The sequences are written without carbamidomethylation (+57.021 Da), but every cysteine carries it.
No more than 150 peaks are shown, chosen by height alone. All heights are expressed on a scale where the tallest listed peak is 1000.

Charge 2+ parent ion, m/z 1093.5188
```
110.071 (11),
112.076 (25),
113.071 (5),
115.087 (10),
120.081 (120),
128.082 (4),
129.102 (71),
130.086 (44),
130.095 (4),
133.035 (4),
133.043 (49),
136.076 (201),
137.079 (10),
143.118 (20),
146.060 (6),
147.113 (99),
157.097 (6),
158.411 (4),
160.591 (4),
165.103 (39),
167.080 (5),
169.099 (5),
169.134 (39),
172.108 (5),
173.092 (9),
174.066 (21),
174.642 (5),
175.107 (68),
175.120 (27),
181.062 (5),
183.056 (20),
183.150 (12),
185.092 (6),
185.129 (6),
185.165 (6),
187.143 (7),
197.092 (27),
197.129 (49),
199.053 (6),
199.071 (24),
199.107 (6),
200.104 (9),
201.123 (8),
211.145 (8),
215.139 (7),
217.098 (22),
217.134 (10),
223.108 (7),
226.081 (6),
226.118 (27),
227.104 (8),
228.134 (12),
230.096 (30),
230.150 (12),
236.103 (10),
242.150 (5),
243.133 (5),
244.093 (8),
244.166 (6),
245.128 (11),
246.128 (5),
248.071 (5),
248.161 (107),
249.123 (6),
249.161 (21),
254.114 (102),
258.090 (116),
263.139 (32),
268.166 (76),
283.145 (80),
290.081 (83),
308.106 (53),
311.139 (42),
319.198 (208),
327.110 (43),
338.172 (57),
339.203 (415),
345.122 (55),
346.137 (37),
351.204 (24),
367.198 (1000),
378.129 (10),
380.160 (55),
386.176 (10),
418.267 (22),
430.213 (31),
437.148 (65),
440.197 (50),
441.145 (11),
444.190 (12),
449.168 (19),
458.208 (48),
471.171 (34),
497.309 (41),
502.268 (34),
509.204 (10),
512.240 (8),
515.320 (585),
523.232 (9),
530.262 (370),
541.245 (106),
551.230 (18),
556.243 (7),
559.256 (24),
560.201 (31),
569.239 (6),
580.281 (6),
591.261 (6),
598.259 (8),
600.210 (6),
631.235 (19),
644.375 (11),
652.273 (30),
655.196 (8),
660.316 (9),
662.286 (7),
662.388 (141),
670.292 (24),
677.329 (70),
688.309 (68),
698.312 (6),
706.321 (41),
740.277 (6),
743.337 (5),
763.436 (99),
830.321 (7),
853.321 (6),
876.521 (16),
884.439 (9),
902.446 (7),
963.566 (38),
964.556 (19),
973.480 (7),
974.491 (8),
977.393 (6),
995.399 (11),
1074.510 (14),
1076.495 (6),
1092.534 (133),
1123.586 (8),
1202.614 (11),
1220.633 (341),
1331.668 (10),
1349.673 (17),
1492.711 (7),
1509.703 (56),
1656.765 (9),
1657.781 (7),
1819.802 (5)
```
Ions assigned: immonium F at 120.081, y1-H2O at 129.102, y1-NH3 at 130.086, immonium C(cam) at 133.043, immonium Y at 136.076, immonium Y M+1 at 137.079, y1 at 147.113, a2 at 169.099, internal PV-CO at 169.134, internal AT at 173.092, internal LT-CO at 187.143, b2 at 197.092, internal PV at 197.129, internal EP-CO at 199.107, internal SL at 201.123, internal LT at 215.139, internal FP-CO at 217.134, a3 at 226.118, internal EP at 227.104, internal PC-CO at 230.096, y2-H2O at 230.150, b3-H2O at 236.103, internal FP at 245.128, internal CS at 248.071, y2 at 248.161, internal TF at 249.123, b3 at 254.114, internal PC at 258.090, internal PVA at 268.166, internal YF-CO at 283.145, internal CE at 290.081, internal FC at 308.106, internal YF at 311.139, y3 at 319.198, internal PCS-H2O at 327.110, a4 at 339.203, internal PCS at 345.122, b4 at 367.198, y4 at 418.267, internal FCE at 437.148, internal PCSL at 458.208, internal YFC at 471.171, y5-H2O at 497.309, a5 at 502.268, y5 at 515.320, b5 at 530.262, internal PCSLT at 559.256, internal YFCE at 600.210, y6-H2O at 644.375, y6 at 662.388, b6 at 677.329, internal PCSLTF at 706.321, y7 at 763.436, y8 at 876.521, y10 at 1123.586, y11-H2O at 1202.614, y11 at 1220.633, y12-H2O at 1331.668, y12 at 1349.673, y13 at 1509.703, y14 at 1656.765, y14 M+1 at 1657.781
Peptide matches:
1. VN[Ammonia-loss]GIYFCEPCSLTFPVATK 70%
Neutral mass: 2185.023 Da

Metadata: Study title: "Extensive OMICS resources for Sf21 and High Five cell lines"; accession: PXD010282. Species listed for the study: Spodoptera frugiperda and Trichoplusia ni. Recorded for this sample: strain: Sf21; material: cells; extract: tryptic peptides, high pH reversed-phase prefractionated; method: MaxQuant Andromeda peak list, HCD FTMS. Enzymatic digestion was performed using trypsin. Fragment m/z values are singly charged equivalents where a charge could be assigned, and as recorded otherwise.